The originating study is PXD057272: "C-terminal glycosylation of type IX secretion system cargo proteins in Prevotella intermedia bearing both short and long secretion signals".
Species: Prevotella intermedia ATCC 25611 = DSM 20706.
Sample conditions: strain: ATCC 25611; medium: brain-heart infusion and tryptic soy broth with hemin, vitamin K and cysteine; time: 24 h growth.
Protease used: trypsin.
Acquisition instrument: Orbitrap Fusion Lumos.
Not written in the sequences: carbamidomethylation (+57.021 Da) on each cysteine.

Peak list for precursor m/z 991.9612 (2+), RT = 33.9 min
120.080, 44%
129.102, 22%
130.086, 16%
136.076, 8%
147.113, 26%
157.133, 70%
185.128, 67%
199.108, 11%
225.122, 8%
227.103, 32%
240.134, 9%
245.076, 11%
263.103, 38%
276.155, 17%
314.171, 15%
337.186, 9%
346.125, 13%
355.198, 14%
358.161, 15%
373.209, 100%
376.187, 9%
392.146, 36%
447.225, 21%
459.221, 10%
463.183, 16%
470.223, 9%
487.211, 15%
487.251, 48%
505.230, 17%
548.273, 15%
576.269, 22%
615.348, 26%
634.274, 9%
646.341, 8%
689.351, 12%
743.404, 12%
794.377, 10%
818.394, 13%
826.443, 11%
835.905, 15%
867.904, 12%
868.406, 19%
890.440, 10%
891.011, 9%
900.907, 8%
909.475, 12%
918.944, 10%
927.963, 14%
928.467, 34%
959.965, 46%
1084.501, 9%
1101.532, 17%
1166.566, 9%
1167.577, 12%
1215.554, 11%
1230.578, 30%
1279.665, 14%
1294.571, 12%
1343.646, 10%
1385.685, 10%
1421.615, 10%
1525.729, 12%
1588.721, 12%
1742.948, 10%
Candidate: AIFDELEQM(+15.99)M(+15.99)QKNPEK
Assignment confidence: confident
Mass error: -2.4 ppm
Explained intensity: 69%
Backbone bonds with an ion: 12 of 15
Peaks accounted for: 120.08 = imm F | 129.10 = y(1)-H2O | 130.09 = y(1)-NH3 | 147.11 = y(1) | 157.13 = a(2) | 185.13 = b(2) | 199.11 = int. PE-CO | 227.10 = int. PE | 245.08 = int. DE | 263.10 = int. FD | 276.16 = y(2) | 355.20 = y(3)-H2O | 358.16 = int. DEL | 373.21 = y(3) | 376.19 = int. IFD | 392.15 = int. FDE | 447.23 = b(4) | 470.22 = y(4)-NH3 | 487.25 = y(4) | 505.23 = int. IFDE | 548.27 = a(5) | 576.27 = b(5) | 615.35 = y(5) | 689.35 = b(6) | 743.40 = y(6) | 818.39 = b(7) | 826.44 = y(7)-CH4SO | 890.44 = y(7) | 959.97 = precursor-CH4SO++ | 1101.53 = y(9)-CH4SO | 1230.58 = y(10)-CH4SO | 1294.57 = y(10)